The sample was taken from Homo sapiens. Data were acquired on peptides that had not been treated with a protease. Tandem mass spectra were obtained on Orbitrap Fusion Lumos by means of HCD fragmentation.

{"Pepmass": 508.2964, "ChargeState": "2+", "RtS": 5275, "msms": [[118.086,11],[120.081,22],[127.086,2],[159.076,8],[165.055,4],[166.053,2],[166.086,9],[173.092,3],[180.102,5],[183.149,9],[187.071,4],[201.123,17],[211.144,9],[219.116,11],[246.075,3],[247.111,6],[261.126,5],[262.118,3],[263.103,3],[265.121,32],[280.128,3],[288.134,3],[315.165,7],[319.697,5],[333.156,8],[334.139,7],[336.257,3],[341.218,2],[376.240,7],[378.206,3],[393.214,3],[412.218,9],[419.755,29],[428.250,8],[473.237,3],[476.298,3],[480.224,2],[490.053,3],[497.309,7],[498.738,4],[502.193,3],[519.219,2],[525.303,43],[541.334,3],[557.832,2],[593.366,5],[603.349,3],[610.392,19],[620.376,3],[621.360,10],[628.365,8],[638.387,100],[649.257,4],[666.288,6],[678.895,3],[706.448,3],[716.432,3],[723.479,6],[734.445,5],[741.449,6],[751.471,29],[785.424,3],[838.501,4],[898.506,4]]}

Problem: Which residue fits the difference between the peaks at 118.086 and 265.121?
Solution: Gap: 147.035 | Match: methionine (M) with oxidation | Residue mass: 147.035

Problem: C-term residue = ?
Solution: Residue: valine (V).

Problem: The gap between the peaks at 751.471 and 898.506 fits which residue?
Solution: Taking the difference yields 147.035, in agreement with methionine (M) with oxidation, residue mass 147.035.

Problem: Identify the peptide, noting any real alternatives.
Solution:
#1 IPISNILM(ox)V: confident

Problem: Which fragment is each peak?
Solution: 638.387 [b_6+]; 525.303 [b_5+]; 265.121 [y_2+]; 751.471 [b_7+]; 610.392 [a_6+]; 201.123 [y_2-CH4SO+]; 118.086 [y_1+]; 621.360 [b_6-NH3+]; 412.218 [internal PISN]; 211.144 [b_2+]; 183.149 [a_2+]; 428.250 [internal ISNI]; 628.365 [y_6-CH4SO+]; 315.165 [internal ISN]; 497.309 [a_5+]; 247.111 [y_2-H2O+]; 723.479 [a_7+]; 741.449 [y_7-CH4SO+]; 261.126 [internal LM(ox)]; 734.445 [b_7-NH3+]; 898.506 [b_8+]; 838.501 [y_8-CH4SO+]; 378.206 [y_3+]; 541.334 [y_5-CH4SO+]; 620.376 [b_6-H2O+]; 476.298 [prec-CH4SO++]; 341.218 [internal NIL]

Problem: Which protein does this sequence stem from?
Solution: Interferon-induced protein 44-like (IFI44L, Q53G44), residues 393 to 401.

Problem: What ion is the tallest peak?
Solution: The peak at m/z 638.387 comes from b_6+, that is, the first 6 residues (IPISNI), charge 1+.

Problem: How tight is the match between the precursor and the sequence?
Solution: The error is -0.1 ppm relative to the theoretical m/z of 508.2965.